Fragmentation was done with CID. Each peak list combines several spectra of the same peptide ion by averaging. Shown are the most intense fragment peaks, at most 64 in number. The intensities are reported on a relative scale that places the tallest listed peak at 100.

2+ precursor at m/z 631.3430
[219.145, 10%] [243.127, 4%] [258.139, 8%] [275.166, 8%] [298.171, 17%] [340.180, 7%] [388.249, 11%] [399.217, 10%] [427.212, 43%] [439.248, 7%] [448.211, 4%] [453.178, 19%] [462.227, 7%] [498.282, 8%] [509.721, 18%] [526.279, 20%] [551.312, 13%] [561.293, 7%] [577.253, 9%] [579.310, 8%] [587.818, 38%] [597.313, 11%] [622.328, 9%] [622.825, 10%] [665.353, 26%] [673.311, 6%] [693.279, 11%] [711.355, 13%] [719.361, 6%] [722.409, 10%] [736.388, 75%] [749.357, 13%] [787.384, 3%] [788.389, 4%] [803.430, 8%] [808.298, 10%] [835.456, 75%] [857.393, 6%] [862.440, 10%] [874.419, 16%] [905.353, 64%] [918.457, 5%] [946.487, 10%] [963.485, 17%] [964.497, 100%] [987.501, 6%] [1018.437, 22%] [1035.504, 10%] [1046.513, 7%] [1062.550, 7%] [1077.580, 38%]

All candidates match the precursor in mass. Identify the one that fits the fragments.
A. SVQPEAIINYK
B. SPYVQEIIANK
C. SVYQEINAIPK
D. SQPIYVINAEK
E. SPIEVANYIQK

E - SPIEVANYIQK. b and y ions matched to peaks: 1 for A, 2 for B, 1 for C, 1 for D and 16 for E.

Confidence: 0.99
Explained peaks: 243.127 -> internal IE, 258.139 -> y2-NH3, 275.166 -> y2, 298.171 -> b3, 340.180 -> internal PIE, 388.249 -> y3, 399.217 -> a4, 427.212 -> b4, 439.248 -> internal PIEV, 448.211 -> internal VANY, 462.227 -> internal ANYI, 498.282 -> a5, 526.279 -> b5, 551.312 -> y4, 579.310 -> b6-H2O, 587.818 -> y10 2+, 597.313 -> b6, 622.328 -> prec-H2O 2+, 622.825 -> prec-NH3 2+, 665.353 -> y5, 711.355 -> b7, 719.361 -> y6-NH3, 736.388 -> y6, 835.456 -> y7, 857.393 -> b8-NH3, 874.419 -> b8, 946.487 -> y8-H2O, 964.497 -> y8, 987.501 -> b9, 1077.580 -> y9